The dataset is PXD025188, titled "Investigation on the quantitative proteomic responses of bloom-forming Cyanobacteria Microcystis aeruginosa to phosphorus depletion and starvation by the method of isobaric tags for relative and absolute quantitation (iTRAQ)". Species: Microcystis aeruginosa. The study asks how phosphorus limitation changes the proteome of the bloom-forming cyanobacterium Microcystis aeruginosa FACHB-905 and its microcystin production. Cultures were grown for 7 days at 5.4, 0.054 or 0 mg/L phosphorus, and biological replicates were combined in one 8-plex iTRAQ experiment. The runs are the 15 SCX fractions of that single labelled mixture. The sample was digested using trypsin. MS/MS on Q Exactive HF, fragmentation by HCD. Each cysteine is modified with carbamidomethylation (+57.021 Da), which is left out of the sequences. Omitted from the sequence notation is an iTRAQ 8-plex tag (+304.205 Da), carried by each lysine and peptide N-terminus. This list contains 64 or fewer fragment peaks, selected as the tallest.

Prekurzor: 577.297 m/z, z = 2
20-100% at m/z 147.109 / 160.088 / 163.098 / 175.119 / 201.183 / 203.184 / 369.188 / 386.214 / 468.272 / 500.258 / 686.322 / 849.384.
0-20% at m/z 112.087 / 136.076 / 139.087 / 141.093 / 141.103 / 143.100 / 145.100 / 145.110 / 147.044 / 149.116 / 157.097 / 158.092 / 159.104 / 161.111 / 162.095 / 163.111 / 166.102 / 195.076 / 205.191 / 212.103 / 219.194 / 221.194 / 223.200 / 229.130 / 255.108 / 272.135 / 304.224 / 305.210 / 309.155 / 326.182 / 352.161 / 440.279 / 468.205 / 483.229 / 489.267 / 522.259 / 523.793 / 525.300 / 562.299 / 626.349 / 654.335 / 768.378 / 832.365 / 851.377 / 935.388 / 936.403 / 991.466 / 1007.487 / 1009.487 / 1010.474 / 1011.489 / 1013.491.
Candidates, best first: {"YGENPNR": "good"}
PTMs: only the fixed ones | Elemental formula: C42[13C]7H76N15[15N]O16 | Theoretical neutral mass: 1152.5830 Da | Explained intensity: 34% | Cleavages seen: 5 of 6 | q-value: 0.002 | Species: Microcystis aeruginosa
Peaks accounted for: 112.09 = imm. R-NH3 | 136.08 = imm. Y | 158.09 = y1-NH3+ | 175.12 = y1+ | 272.14 = y2-NH3+ | 305.21 = intact tag | 369.19 = y3-NH3+ | 386.21 = y3+ | 440.28 = a1+ | 468.27 = b1+ | 483.23 = y4-NH3+ | 500.26 = y4+ | 525.30 = b2+ | 626.35 = a3+ | 654.34 = b3+ | 686.32 = y6+ | 768.38 = b4+